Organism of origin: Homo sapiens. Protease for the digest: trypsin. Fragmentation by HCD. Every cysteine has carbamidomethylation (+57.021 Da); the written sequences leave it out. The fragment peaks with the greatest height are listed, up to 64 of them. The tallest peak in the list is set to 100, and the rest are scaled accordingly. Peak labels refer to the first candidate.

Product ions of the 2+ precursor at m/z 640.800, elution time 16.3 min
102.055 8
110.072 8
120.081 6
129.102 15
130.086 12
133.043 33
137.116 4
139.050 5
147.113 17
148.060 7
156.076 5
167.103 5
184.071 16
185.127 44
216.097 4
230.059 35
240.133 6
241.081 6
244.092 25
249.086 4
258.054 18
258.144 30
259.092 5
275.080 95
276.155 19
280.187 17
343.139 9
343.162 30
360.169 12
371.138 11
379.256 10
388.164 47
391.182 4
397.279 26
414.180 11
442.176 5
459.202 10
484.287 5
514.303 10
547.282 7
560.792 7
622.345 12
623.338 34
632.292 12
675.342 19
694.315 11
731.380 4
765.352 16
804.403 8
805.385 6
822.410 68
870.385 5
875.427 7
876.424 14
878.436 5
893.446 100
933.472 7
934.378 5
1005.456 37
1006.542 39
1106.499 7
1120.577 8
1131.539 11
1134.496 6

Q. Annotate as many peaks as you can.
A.
| m/z | ion |
|---|---|
| 147.113 | y1 |
| 276.155 | y2 |
| 391.182 | y3 |
| 547.282 | y4 |
| 675.342 | y5 |
| 822.410 | y6 |
| 893.446 | y7 |
| 1120.577 | y9 |
| 560.792 | y9++ |
| 275.080 | b2 |
| 388.164 | b3 |
| 459.202 | b4 |
| 1005.456 | b8 |
| 1134.496 | b9 |
| 129.102 | y1-H2O |
| 130.086 | y1-NH3 |
| 258.144 | y2-H2O |
| 804.403 | y6-H2O |
| 805.385 | y6-NH3 |
| 876.424 | y7-NH3 |
| 258.054 | b2-NH3 |
| 371.138 | b3-NH3 |
| 442.176 | b4-NH3 |
| 133.043 | a1 |
| 360.169 | a3 |
| 1106.499 | a9 |
| 632.292 | prec-NH3++ |
| 185.127 | internal-LA |
| 102.055 | imm(E) |
| 120.081 | imm(F) |

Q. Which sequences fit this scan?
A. CNLAFQRDEK
Estimated confidence: 0.90

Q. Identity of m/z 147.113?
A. m/z 147.113 is labelled y1, which refers to the last residue (K), charge 1+.